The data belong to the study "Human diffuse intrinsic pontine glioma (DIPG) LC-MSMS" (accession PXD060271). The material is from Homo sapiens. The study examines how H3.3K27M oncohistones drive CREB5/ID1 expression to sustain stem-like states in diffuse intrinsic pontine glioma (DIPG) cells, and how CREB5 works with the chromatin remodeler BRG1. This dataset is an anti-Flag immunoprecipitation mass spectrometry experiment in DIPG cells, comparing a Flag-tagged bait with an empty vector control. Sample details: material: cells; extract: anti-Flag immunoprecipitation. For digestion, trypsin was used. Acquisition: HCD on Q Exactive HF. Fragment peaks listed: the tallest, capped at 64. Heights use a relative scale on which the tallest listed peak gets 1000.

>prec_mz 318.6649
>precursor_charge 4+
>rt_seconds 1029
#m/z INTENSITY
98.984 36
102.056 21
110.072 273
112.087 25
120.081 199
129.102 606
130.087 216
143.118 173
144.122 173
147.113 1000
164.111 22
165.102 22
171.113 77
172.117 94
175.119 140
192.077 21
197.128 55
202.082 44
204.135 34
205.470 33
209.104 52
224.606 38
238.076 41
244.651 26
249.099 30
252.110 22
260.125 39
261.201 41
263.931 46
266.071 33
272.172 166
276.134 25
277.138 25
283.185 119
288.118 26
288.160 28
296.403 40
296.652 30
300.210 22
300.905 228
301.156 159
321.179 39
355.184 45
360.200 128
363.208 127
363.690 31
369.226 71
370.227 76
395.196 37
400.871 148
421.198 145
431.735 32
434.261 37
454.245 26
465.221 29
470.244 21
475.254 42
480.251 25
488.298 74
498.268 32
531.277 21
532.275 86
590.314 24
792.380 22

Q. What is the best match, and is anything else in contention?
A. AHNSHARPEPR, probability 99%

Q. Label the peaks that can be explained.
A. E immonium (102.056), H immonium (110.072), R-NH3 immonium (112.087), y1 (175.119), b2 (209.104), y2 (272.172), y7(3+) (288.160), y10(4+) (300.905), y10(4+) 13C (301.156), y9(3+) (355.184), y6(2+) (363.208), y10(3+) (400.871), y7(2+) (431.735), int ARPE (454.245), y8(2+) (475.254), y4-H2O (480.251), y4 (498.268), y9(2+) (532.275)